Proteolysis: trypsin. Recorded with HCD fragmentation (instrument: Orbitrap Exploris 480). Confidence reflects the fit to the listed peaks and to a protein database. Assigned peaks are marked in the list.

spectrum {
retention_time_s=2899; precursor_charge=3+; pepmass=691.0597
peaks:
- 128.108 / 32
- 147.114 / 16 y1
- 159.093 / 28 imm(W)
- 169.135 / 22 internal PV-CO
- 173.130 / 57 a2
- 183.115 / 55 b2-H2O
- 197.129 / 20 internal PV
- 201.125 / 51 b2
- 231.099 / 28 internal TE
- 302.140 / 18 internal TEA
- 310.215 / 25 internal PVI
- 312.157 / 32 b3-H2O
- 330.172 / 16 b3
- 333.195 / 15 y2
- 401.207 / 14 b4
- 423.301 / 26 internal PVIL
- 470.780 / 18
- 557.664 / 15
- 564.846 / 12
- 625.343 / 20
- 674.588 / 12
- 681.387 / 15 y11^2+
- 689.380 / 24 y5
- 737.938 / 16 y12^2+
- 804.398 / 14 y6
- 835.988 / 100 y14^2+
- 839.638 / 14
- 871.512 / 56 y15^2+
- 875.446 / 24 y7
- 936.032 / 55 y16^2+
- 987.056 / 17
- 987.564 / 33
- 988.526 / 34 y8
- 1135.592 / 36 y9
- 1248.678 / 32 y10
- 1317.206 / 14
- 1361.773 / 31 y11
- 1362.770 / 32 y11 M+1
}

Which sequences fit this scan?
VTEAPVILLFLADREAWK (99%)

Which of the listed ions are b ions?
b2, b3 and b4.